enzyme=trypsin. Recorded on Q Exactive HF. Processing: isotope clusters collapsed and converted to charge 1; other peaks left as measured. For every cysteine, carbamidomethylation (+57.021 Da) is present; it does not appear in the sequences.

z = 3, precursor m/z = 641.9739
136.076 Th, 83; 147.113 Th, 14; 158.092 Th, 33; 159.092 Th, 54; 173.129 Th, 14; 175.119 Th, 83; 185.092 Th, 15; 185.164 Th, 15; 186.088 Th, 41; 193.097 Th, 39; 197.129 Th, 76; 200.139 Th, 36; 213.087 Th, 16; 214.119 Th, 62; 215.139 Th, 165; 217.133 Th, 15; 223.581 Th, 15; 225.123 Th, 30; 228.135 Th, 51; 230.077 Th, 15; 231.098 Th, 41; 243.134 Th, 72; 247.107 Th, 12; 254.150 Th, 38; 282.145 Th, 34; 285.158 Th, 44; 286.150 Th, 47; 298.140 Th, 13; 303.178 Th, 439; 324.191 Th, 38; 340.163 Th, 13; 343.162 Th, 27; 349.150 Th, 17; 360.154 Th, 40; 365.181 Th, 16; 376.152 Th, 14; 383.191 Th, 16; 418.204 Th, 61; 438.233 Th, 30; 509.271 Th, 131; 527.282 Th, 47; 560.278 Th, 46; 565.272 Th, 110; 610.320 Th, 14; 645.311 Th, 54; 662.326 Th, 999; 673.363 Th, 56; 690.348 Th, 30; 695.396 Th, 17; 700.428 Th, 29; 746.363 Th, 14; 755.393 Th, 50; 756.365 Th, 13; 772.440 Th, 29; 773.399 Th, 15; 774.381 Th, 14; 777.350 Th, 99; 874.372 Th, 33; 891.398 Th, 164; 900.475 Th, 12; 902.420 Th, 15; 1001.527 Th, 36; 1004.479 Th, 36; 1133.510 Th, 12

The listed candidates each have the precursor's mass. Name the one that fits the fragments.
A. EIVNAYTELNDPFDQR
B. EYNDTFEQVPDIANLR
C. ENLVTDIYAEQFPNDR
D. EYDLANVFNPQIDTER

A, namely EIVNAYTELNDPFDQR. Match counts for b and y ions: 12 for A, 1 for B, 1 for C and 2 for D.

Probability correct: 0.99
Annotated peaks: 136.076 is Y immonium, 158.092 is y1-NH3, 175.119 is y1, 185.092 is internal-DP-CO, 186.088 is internal-NA, 200.139 is internal-LN-CO, 213.087 is internal-DP, 214.119 is internal-VN, 215.139 is a2, 225.123 is b2-H2O, 228.135 is internal-LN, 230.077 is internal-ND, 231.098 is internal-TE, 243.134 is b2, 285.158 is internal-VNA, 286.150 is y2-NH3, 303.178 is y2, 324.191 is b3-H2O, 343.162 is internal-LND, 349.150 is internal-NAY, 360.154 is internal-DPF, 418.204 is y3, 438.233 is b4-H2O, 509.271 is b5-H2O, 527.282 is b5, 565.272 is y4, 662.326 is y5, 690.348 is b6, 777.350 is y6, 874.372 is y7-NH3, 891.398 is y7, 902.420 is b8-H2O, 1004.479 is y8, 1133.510 is y9